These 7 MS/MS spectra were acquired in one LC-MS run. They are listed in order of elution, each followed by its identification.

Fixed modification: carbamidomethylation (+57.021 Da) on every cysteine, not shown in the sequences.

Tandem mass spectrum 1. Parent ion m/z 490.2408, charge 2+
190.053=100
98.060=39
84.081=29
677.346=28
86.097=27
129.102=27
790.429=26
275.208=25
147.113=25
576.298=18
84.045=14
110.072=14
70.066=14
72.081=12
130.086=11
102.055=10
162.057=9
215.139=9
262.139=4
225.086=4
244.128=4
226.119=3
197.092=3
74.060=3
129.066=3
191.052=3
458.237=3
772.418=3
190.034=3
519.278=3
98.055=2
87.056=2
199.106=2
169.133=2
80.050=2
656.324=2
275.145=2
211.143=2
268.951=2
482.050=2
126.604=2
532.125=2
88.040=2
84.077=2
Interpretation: [Acetyl]-M[Oxidation]LTGEDKK, 99%
Theoretical neutral mass: 978.4692 Da | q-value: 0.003 | Protein: Hemoglobin alpha, subunit D (HBAD, A0A674HCY7) | Order not shown by the fragments: E5-D6
Interpreted peaks:
190.053=100 = b1
98.060=39 = ?
84.081=29 = immonium K-NH3
677.346=28 = y6
86.097=27 = immonium L/I
129.102=27 = y1-H2O
790.429=26 = y7
275.208=25 = y2
147.113=25 = y1
576.298=18 = y5
84.045=14 = immonium E-H2O
110.072=14 = ?
70.066=14 = ?
72.081=12 = ?
130.086=11 = y1-NH3
102.055=10 = immonium E
162.057=9 = a1
215.139=9 = int. LT
262.139=4 = ?
225.086=4 = ?
244.128=4 = int. DK
226.119=3 = ?
197.092=3 = ?
74.060=3 = immonium T
129.066=3 = ?
191.052=3 = ?
458.237=3 = ?
772.418=3 = y7-H2O
190.034=3 = ?
519.278=3 = y4
98.055=2 = ?
87.056=2 = ?
199.106=2 = ?
169.133=2 = ?
80.050=2 = ?
656.324=2 = ?
275.145=2 = a2
211.143=2 = ?
268.951=2 = ?
482.050=2 = ?
126.604=2 = ?
532.125=2 = ?
88.040=2 = immonium D
84.077=2 = ?

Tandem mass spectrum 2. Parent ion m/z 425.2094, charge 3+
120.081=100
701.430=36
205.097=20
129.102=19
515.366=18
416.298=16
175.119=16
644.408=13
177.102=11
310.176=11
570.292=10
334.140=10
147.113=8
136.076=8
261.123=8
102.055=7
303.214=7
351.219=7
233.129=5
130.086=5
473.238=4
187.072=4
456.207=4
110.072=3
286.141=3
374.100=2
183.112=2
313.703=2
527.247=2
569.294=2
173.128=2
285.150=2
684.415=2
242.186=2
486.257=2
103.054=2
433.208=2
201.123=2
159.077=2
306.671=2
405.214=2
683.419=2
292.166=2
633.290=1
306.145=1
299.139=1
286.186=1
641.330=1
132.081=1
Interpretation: LKEDM[Oxidation]APYYK, 90%
Theoretical neutral mass: 1272.6060 Da | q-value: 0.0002 | Order not shown by the fragments: L1-K2, E3-D4
Interpreted peaks:
120.081=100 = ?
701.430=36 = ?
205.097=20 = ?
129.102=19 = y1-H2O
515.366=18 = ?
416.298=16 = ?
175.119=16 = ?
644.408=13 = ?
177.102=11 = ?
310.176=11 = y2
570.292=10 = y4
334.140=10 = ?
147.113=8 = y1
136.076=8 = immonium Y
261.123=8 = ?
102.055=7 = immonium E
303.214=7 = ?
351.219=7 = ?
233.129=5 = ?
130.086=5 = y1-NH3
473.238=4 = y3
187.072=4 = ?
456.207=4 = ?
110.072=3 = ?
286.141=3 = ?
374.100=2 = ?
183.112=2 = ?
313.703=2 = ?
527.247=2 = ?
569.294=2 = b5-CH4SO
173.128=2 = ?
285.150=2 = ?
684.415=2 = ?
242.186=2 = b2
486.257=2 = b4
103.054=2 = ?
433.208=2 = ?
201.123=2 = ?
159.077=2 = ?
306.671=2 = ?
405.214=2 = ?
683.419=2 = ?
292.166=2 = y2-H2O
633.290=1 = b5
306.145=1 = ?
299.139=1 = ?
286.186=1 = ?
641.330=1 = y5
132.081=1 = ?

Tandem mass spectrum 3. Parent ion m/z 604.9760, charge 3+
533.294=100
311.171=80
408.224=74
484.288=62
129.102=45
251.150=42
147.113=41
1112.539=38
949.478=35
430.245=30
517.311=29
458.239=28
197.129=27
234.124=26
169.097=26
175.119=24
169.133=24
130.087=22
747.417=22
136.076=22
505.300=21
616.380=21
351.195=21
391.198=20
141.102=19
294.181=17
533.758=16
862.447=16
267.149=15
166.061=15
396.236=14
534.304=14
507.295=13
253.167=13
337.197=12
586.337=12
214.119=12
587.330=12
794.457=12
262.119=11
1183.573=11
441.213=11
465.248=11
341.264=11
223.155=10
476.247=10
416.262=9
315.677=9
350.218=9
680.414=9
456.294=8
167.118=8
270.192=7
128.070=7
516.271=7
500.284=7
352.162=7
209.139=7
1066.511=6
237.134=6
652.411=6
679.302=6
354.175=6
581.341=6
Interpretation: RPAAHPAYSDMVTAAVR, 99%
Theoretical neutral mass: 1811.9101 Da | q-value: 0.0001 | Protein: Histone H5 (LOC100229126, H0ZJS9) | Order not shown by the fragments: R1-A4, A14-V16
Interpreted peaks:
533.294=100 = b5
311.171=80 = ?
408.224=74 = ?
484.288=62 = ?
129.102=45 = ?
251.150=42 = ?
147.113=41 = ?
1112.539=38 = y10
949.478=35 = y9
430.245=30 = ?
517.311=29 = y5
458.239=28 = ?
197.129=27 = ?
234.124=26 = ?
169.097=26 = ?
175.119=24 = y1
169.133=24 = ?
130.087=22 = ?
747.417=22 = y7
136.076=22 = immonium Y
505.300=21 = a5
616.380=21 = y6
351.195=21 = b7++
391.198=20 = ?
141.102=19 = ?
294.181=17 = ?
533.758=16 = b10++
862.447=16 = y8
267.149=15 = b5++
166.061=15 = ?
396.236=14 = b4
534.304=14 = ?
507.295=13 = ?
253.167=13 = ?
337.197=12 = ?
586.337=12 = ?
214.119=12 = ?
587.330=12 = ?
794.457=12 = ?
262.119=11 = ?
1183.573=11 = y11
441.213=11 = ?
465.248=11 = ?
341.264=11 = ?
223.155=10 = ?
476.247=10 = b9++
416.262=9 = y4
315.677=9 = b6++
350.218=9 = ?
680.414=9 = ?
456.294=8 = ?
167.118=8 = ?
270.192=7 = ?
128.070=7 = ?
516.271=7 = b5-NH3
500.284=7 = y5-NH3
352.162=7 = ?
209.139=7 = ?
1066.511=6 = b10
237.134=6 = b2-NH3
652.411=6 = ?
679.302=6 = ?
354.175=6 = ?
581.341=6 = ?

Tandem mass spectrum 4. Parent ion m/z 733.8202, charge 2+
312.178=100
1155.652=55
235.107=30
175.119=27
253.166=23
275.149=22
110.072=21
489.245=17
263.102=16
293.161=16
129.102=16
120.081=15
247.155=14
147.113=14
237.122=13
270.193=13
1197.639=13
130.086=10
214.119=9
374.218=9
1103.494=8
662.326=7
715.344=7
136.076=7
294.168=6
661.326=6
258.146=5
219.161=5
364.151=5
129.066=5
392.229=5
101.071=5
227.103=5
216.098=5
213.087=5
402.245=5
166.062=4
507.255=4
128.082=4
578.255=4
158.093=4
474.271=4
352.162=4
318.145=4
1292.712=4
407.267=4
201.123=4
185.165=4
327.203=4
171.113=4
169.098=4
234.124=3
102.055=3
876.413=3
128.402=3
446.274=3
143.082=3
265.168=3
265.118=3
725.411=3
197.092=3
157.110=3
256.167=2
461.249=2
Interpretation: DFTPDCQAAWQK, 90%
Theoretical neutral mass: 1465.6296 Da | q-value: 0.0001 | Order not shown by the fragments: D1-F2, P4-A9, W10-Q11
Interpreted peaks:
312.178=100 = ?
1155.652=55 = ?
235.107=30 = a2
175.119=27 = ?
253.166=23 = ?
275.149=22 = ?
110.072=21 = ?
489.245=17 = ?
263.102=16 = b2
293.161=16 = ?
129.102=16 = y1-H2O
120.081=15 = immonium F
247.155=14 = ?
147.113=14 = y1
237.122=13 = ?
270.193=13 = ?
1197.639=13 = ?
130.086=10 = y1-NH3
214.119=9 = ?
374.218=9 = ?
1103.494=8 = y9
662.326=7 = ?
715.344=7 = ?
136.076=7 = ?
294.168=6 = ?
661.326=6 = ?
258.146=5 = y2-NH3
219.161=5 = ?
364.151=5 = b3
129.066=5 = ?
392.229=5 = ?
101.071=5 = immonium Q
227.103=5 = ?
216.098=5 = ?
213.087=5 = ?
402.245=5 = ?
166.062=4 = ?
507.255=4 = ?
128.082=4 = ?
578.255=4 = ?
158.093=4 = ?
474.271=4 = ?
352.162=4 = ?
318.145=4 = ?
1292.712=4 = ?
407.267=4 = ?
201.123=4 = ?
185.165=4 = ?
327.203=4 = ?
171.113=4 = ?
169.098=4 = ?
234.124=3 = ?
102.055=3 = ?
876.413=3 = ?
128.402=3 = ?
446.274=3 = ?
143.082=3 = ?
265.168=3 = ?
265.118=3 = ?
725.411=3 = ?
197.092=3 = ?
157.110=3 = ?
256.167=2 = ?
461.249=2 = y3

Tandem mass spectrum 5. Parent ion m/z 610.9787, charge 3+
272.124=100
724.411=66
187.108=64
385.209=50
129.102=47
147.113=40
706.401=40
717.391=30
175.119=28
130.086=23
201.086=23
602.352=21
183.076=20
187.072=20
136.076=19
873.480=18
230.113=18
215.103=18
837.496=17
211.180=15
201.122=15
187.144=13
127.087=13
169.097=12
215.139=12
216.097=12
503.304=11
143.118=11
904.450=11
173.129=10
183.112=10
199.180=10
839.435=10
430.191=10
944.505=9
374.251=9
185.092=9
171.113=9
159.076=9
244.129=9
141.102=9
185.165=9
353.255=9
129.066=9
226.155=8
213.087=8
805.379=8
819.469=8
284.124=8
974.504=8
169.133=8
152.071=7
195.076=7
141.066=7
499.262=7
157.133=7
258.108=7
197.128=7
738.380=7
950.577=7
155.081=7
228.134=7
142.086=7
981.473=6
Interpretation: TQAEISQEAGVDVSQLR, 90%
Theoretical neutral mass: 1829.9119 Da | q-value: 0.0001 | Order not shown by the fragments: T1-Q2, A3-E4, I5-E8, G10-V11, V13-L16
Interpreted peaks:
272.124=100 = ?
724.411=66 = ?
187.108=64 = ?
385.209=50 = ?
129.102=47 = ?
147.113=40 = ?
706.401=40 = ?
717.391=30 = y6
175.119=28 = y1
130.086=23 = ?
201.086=23 = ?
602.352=21 = y5
183.076=20 = ?
187.072=20 = ?
136.076=19 = ?
873.480=18 = y8
230.113=18 = b2
215.103=18 = ?
837.496=17 = ?
211.180=15 = ?
201.122=15 = ?
187.144=13 = ?
127.087=13 = ?
169.097=12 = ?
215.139=12 = ?
216.097=12 = ?
503.304=11 = ?
143.118=11 = ?
904.450=11 = ?
173.129=10 = ?
183.112=10 = ?
199.180=10 = ?
839.435=10 = ?
430.191=10 = b4
944.505=9 = y9
374.251=9 = ?
185.092=9 = ?
171.113=9 = ?
159.076=9 = ?
244.129=9 = ?
141.102=9 = ?
185.165=9 = ?
353.255=9 = ?
129.066=9 = ?
226.155=8 = ?
213.087=8 = b2-NH3
805.379=8 = ?
819.469=8 = ?
284.124=8 = b3-NH3
974.504=8 = ?
169.133=8 = ?
152.071=7 = ?
195.076=7 = ?
141.066=7 = ?
499.262=7 = ?
157.133=7 = ?
258.108=7 = ?
197.128=7 = ?
738.380=7 = ?
950.577=7 = ?
155.081=7 = ?
228.134=7 = ?
142.086=7 = ?
981.473=6 = ?

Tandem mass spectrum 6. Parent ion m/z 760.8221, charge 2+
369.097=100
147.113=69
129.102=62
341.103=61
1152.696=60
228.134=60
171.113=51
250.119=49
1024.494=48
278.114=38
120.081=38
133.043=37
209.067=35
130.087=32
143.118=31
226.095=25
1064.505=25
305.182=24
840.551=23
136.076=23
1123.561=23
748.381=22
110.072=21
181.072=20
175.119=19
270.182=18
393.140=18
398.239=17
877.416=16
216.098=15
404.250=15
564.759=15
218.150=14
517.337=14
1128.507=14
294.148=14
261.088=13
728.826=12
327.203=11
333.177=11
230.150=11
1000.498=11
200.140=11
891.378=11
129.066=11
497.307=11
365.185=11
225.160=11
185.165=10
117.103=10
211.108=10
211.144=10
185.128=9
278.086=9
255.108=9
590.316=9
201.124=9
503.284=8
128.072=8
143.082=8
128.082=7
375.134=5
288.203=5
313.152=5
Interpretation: NYDPM[Oxidation]KDFEAM[Oxidation]K, 90%
Theoretical neutral mass: 1519.6323 Da | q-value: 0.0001 | Order not shown by the fragments: N1-Y2, P4-E9
Interpreted peaks:
369.097=100 = ?
147.113=69 = y1
129.102=62 = y1-H2O
341.103=61 = ?
1152.696=60 = ?
228.134=60 = ?
171.113=51 = ?
250.119=49 = a2
1024.494=48 = ?
278.114=38 = b2
120.081=38 = immonium F
133.043=37 = ?
209.067=35 = ?
130.087=32 = y1-NH3
143.118=31 = ?
226.095=25 = ?
1064.505=25 = y9-CH4SO
305.182=24 = ?
840.551=23 = ?
136.076=23 = immonium Y
1123.561=23 = ?
748.381=22 = ?
110.072=21 = ?
181.072=20 = ?
175.119=19 = ?
270.182=18 = ?
393.140=18 = b3
398.239=17 = ?
877.416=16 = ?
216.098=15 = ?
404.250=15 = ?
564.759=15 = y9++
218.150=14 = ?
517.337=14 = ?
1128.507=14 = y9
294.148=14 = y2
261.088=13 = b2-NH3
728.826=12 = parent-CH4SO++
327.203=11 = ?
333.177=11 = ?
230.150=11 = y2-CH4SO
1000.498=11 = ?
200.140=11 = ?
891.378=11 = ?
129.066=11 = ?
497.307=11 = ?
365.185=11 = y3
225.160=11 = ?
185.165=10 = ?
117.103=10 = ?
211.108=10 = ?
211.144=10 = ?
185.128=9 = ?
278.086=9 = ?
255.108=9 = ?
590.316=9 = ?
201.124=9 = ?
503.284=8 = ?
128.072=8 = ?
143.082=8 = ?
128.082=7 = ?
375.134=5 = b3-H2O
288.203=5 = ?
313.152=5 = ?
Apparently also in the isolation window: AVVQVFEGTSGIDAK, 2+, precursor 760.90. Ions: 171.113 [b2]; 218.150 [y2]; 270.182 [b3]; 333.177 [y3]; 398.239 [b4]; 497.307 [b5]; 503.284 [y5]; 590.316 [y6]; 748.381 [y8]; 1024.494 [y10]; 1123.561 [y11]

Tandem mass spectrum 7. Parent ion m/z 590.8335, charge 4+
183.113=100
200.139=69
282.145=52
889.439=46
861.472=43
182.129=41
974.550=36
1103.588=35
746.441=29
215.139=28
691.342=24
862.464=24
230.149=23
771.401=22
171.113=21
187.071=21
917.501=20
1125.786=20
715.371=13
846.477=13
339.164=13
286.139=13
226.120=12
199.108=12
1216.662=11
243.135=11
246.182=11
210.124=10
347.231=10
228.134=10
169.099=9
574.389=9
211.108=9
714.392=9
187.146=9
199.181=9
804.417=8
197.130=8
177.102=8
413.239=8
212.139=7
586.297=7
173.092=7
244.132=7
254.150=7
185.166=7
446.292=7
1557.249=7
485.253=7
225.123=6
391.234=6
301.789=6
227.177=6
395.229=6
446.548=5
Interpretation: QVAGFTKPTTIIELDGDKVTVK, 90%
Theoretical neutral mass: 2359.2999 Da | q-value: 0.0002 | Order not shown by the fragments: Q1-V2, A3-I11, G16-D17, V21-K22
Interpreted peaks:
183.113=100 = ?
200.139=69 = a2
282.145=52 = b3-NH3
889.439=46 = ?
861.472=43 = y8
182.129=41 = ?
974.550=36 = y9
1103.588=35 = y10
746.441=29 = y7
215.139=28 = y4-NH3++
691.342=24 = ?
862.464=24 = ?
230.149=23 = int. TK
771.401=22 = ?
171.113=21 = int. VA
187.071=21 = ?
917.501=20 = ?
1125.786=20 = ?
715.371=13 = b7-NH3
846.477=13 = ?
339.164=13 = b4-NH3
286.139=13 = int. LDG
226.120=12 = ?
199.108=12 = int. PT
1216.662=11 = y11
243.135=11 = int. IE
246.182=11 = y2
210.124=10 = b2-H2O
347.231=10 = y3
228.134=10 = b2
169.099=9 = ?
574.389=9 = y5
211.108=9 = b2-NH3
714.392=9 = b7-H2O
187.146=9 = ?
199.181=9 = int. II-CO
804.417=8 = ?
197.130=8 = ?
177.102=8 = ?
413.239=8 = int. PTTI
212.139=7 = int. TK-H2O
586.297=7 = b6-H2O
173.092=7 = ?
244.132=7 = ?
254.150=7 = ?
185.166=7 = ?
446.292=7 = y4
1557.249=7 = ?
485.253=7 = b5-H2O
225.123=6 = int. IE-H2O
391.234=6 = ?
301.789=6 = ?
227.177=6 = int. II
395.229=6 = ?
446.548=5 = ?

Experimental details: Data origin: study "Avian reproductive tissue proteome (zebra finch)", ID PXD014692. The sample originates from Taeniopygia guttata. Gonads dounced in RIPA buffer, 150 µg protein run on NuPAGE gel, 4 molecular-weight fractions per sample, in-gel trypsin digestion, StageTip desalting; EASY-nLC 1200 C18 215-min gradient, Q Exactive HF Top20 DDA, MaxQuant LFQ. Sample details: run type: fraction series; extract: RIPA buffer protein extract, SDS-PAGE in-gel tryptic digest. Cleaved with trypsin. Fragmentation: HCD.